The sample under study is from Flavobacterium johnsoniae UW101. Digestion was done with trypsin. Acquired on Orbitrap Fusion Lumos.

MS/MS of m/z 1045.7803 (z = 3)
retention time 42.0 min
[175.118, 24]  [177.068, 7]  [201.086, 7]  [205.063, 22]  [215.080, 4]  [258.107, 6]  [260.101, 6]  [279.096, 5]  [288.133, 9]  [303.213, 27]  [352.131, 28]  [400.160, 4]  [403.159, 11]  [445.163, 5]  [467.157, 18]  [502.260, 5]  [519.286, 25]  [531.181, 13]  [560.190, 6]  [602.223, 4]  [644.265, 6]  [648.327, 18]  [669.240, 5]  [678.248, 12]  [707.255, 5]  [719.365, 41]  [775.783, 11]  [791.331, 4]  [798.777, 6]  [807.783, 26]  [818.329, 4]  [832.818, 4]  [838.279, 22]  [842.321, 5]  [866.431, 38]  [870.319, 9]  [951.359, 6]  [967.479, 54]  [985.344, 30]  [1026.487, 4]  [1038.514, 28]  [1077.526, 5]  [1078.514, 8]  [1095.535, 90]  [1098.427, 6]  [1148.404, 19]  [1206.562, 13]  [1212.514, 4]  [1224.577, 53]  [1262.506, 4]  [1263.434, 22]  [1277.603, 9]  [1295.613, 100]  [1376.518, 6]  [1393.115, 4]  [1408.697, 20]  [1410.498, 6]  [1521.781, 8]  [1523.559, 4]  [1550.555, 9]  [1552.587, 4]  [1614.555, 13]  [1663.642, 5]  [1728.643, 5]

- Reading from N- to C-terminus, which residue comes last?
  Arginine [R].

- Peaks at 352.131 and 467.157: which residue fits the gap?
  The difference is 115.026, which corresponds to aspartate (D), residue mass 115.027.

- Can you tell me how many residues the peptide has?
  Its length is 26 residues.

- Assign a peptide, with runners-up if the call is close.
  {"M(+15.99)GFDYFC(+57.02)FHDYDLIAEGATFAESEKR": "confident, 99%"}

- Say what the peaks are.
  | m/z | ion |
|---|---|
| 1295.61 | y12 |
| 1095.54 | y10 |
| 967.48 | y8 |
| 1224.58 | y11 |
| 719.37 | y6 |
| 866.43 | y7 |
| 1038.51 | y9 |
| 352.13 | b3 |
| 303.21 | y2 |
| 807.78 | b12^2 |
| 519.29 | y4 |
| 175.12 | y1 |
| 205.06 | b2 |
| 1408.70 | y13 |
| 648.33 | y5 |
| 467.16 | b4 |
| 531.18 | int HDYD |
| 1614.56 | b12 |
| 1206.56 | y11-H2O |
| 403.16 | b4-CH4SO |
| 288.13 | b3-CH4SO |
| 1277.60 | y12-H2O |
| 1550.56 | b12-CH4SO |
| 1521.78 | y14 |
| 1078.51 | y10-NH3 |
| 177.07 | a2 |
| 201.09 | int AE |
| 258.11 | int AEG |
| 560.19 | int C(+57.02)FHD |
| 798.78 | b12-H2O^2 |
| 445.16 | int C(+57.02)FH |
| 502.26 | y4-NH3 |
| 1663.64 | b13-CH4SO |
| 279.10 | int DY |
| 1077.53 | y10-H2O |
| 602.22 | b9-H2O^2 |
| 1026.49 | y18^2 |
| 400.16 | int FHD |

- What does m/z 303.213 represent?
  It is y2 at m/z 303.213: the last 2 residues (KR), charge 1+.

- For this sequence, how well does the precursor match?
  We calculate m/z 1045.7882, so the error is -7.5 ppm.

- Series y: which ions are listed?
  y1, y2, y4, y5, y6, y7, y8, y9, y10, y11, y12, y13, y14 and y18.

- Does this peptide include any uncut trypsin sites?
  1, C-terminal to K25.